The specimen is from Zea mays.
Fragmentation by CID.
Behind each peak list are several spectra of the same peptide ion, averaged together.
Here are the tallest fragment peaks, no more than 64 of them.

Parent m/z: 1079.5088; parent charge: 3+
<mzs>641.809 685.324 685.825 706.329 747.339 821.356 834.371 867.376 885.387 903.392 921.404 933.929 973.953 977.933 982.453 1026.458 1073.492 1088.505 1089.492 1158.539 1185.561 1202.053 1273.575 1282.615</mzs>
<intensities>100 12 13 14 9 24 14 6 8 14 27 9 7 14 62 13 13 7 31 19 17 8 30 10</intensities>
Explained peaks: y6 = 706.329; y7 +D = 821.356; y10 +PAV = 1088.505; y11 +P = 1185.561; y12 +P = 1282.615; y12++ = 641.809; y13++ +S = 685.324; y18++ = 933.929; y19++ +P = 982.453; y23++ = 1158.539; y24++ +S = 1202.053; b8 = 747.339; b9 +S = 834.371; b10 +S = 921.404; b12 +PA = 1089.492; b14 +PS = 1273.575; b10-H2O = 903.392; precursor-H2O+++ = 1073.492; y13++ isotope = 685.825
Shortlist:
#1 ELASGSTTSSPAPSPPPSTDSPPPAVDPDAFEK	90%
Modifications: none | Matched intensity: 90% | Order taken from the database: E1-T8, P11-A12, P13-S14, P16-D20, P24-V26, P28-K33